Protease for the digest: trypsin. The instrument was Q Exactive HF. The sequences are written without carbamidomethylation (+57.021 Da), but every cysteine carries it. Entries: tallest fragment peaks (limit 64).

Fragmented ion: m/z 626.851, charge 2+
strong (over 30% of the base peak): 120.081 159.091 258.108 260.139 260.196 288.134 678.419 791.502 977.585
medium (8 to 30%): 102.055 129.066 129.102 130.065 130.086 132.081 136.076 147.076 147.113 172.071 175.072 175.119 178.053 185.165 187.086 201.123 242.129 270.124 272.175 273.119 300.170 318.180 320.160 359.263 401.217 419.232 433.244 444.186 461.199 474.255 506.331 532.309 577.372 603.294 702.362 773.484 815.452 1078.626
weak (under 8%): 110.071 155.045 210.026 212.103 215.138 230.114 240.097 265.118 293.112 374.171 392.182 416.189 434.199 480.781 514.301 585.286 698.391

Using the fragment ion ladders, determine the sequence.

The 2+ precursor ion, m/z 626.851, has neutral mass 1251.687 Da.

Start at 19.018 (water plus a proton) and follow the y series from the C-terminus:
y1 147.113: +128.095 = K
y2 260.196: +113.083 = L/I
y3 359.263: +99.067 = V
y4 506.331: +147.068 = F
y5 577.372: +71.041 = A
y6 678.419: +101.047 = T
y7 791.502: +113.083 = L/I
y8 977.585: +186.083 = W
y9 1078.626: +101.041 = T
Last y ion to whole peptide (MH+): 174.07 = a mass that would fit S + S

Partial sequence: [174.07]TWLTAFVLK. Each L may be isoleucine.

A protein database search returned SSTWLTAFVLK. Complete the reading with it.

SS accounts for the 174.07 gap (calc. 174.064).
The peptide's calculated mass is 1251.686 Da.

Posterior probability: 0.99
Annotation:
- Imm-F, 120.081
- y(1)-H2O, 129.102
- y(1)-NH3, 130.086
- a(2), 147.076
- y(1), 147.113
- Imm-W, 159.091
- b(2), 175.072
- internal LT, 215.138
- b(3)-H2O, 258.108
- internal TW-CO, 260.139
- y(2), 260.196
- internal TW-H2O, 270.124
- internal WL-CO, 272.175
- internal TW, 288.134
- internal WL, 300.170
- internal AFV, 318.180
- internal TAF, 320.160
- y(3), 359.263
- internal TWL, 401.217
- internal TAFV, 419.232
- internal LTAF, 433.244
- b(4)-H2O, 444.186
- y(8)-NH3++, 480.781
- y(4), 506.331
- y(5), 577.372
- y(6), 678.419
- y(7)-H2O, 773.484
- y(7), 791.502
- y(8), 977.585
- y(9), 1078.626